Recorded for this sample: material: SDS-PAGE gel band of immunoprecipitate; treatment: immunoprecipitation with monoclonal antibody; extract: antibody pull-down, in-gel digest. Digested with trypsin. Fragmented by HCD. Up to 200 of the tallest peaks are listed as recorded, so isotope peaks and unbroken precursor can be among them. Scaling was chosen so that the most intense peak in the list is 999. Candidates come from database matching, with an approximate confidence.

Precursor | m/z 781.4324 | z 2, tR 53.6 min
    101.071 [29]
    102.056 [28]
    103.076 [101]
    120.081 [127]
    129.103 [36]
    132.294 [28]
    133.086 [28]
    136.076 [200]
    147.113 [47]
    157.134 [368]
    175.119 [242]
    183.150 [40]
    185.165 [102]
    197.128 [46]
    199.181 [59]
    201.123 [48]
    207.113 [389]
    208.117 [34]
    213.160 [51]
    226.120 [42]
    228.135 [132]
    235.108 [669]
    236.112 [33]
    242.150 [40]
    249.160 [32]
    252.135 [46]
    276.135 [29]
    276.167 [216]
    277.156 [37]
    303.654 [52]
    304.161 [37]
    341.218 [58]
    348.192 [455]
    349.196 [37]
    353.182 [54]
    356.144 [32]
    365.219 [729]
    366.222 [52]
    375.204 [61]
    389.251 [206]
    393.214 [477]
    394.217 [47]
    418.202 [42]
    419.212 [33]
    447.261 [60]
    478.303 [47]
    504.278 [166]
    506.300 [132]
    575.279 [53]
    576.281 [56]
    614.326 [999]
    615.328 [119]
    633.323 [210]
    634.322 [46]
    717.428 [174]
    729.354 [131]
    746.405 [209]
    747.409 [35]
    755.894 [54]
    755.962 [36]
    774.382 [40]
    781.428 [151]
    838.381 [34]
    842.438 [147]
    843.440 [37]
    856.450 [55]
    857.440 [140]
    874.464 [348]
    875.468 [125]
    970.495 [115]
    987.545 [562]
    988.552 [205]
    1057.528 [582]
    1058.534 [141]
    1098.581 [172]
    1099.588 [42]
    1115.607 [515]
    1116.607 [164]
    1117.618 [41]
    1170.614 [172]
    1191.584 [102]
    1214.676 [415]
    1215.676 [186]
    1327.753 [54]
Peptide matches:
1. AYIVQLQIEDLTR | 99%
Molecular formula: C70H116N18O22
Calculated mass: 1560.8512 Da
Precursor mass error: -0.6 ppm
Residues whose order the peaks leave open: A1-Y2
Peaks accounted for: y1 (175.119), y2 (276.167), y3 (389.251), y4 (504.278), y5 (633.323), y6 (746.405), y7 (874.464), y8 (987.545), y9 (1115.607), y10 (1214.676), y11 (1327.753), b2 (235.108), b3 (348.192), b4 (447.261), y7-H2O (856.450), y7-NH3 (857.440), y9-NH3 (1098.581), a2 (207.113), int. IV-CO (185.165), int. IV (213.160), int. VQ (228.135), int. QL (242.150), int. YI-CO (249.160), int. YI (277.156), int. IVQ (341.218), imm. Q (101.071), imm. E (102.056), imm. Y (136.076), a2 M+1 (208.117), b2 M+1 (236.112), b3 M+1 (349.196), y5 M+1 (634.322), y6 M+1 (747.409), y7 M+1 (875.468), y8 M+1 (988.552), y9-NH3 M+1 (1099.588), y9 M+1 (1116.607), y9 M+2 (1117.618), y10 M+1 (1215.676)